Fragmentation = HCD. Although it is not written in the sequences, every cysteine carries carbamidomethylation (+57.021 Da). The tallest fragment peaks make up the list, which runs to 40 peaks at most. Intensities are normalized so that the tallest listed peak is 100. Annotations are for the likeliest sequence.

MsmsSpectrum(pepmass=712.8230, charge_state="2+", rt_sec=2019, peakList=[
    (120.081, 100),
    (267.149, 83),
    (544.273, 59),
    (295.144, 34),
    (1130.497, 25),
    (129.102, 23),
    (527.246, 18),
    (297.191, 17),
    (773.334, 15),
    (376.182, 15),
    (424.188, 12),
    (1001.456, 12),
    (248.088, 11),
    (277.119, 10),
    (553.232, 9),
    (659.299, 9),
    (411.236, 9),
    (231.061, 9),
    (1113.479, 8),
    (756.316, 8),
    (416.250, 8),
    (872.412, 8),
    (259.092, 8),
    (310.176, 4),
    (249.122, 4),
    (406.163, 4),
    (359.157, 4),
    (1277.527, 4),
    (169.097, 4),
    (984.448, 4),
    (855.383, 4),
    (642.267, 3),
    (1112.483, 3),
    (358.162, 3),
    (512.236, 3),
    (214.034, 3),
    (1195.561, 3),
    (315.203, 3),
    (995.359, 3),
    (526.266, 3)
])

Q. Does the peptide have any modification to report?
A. No, none.

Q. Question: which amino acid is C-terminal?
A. Residue: aspartate (D).

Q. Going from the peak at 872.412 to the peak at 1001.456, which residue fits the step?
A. A difference of 129.044 is observed; it matches glutamate (E), residue mass 129.043.

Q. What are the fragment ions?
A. Imm-F = 120.081, a2 = 267.149, y5 = 544.273, b2 = 295.144, y10 = 1130.497, y5-17 = 527.246, internal PAK = 297.191, y3 = 376.182, b3 = 424.188, y9 = 1001.456, y2 = 248.088, internal FE = 277.119, b4 = 553.232, y6 = 659.299, internal PAKN = 411.236, y2-17 = 231.061, y10-17 = 1113.479, y7-17 = 756.316, y8 = 872.412, internal EE = 259.092, internal FE-28 = 249.122, internal FEE = 406.163, y3-17 = 359.157, internal PA = 169.097, y8-17 = 855.383, y6-17 = 642.267, y10-18 = 1112.483, internal EEV = 358.162, y5-18 = 526.266

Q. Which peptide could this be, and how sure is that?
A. FFEEVNDPAKND
Certainty: 99%

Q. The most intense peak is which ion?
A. At m/z 120.081: Imm-F, corresponding to the immonium ion of phenylalanine.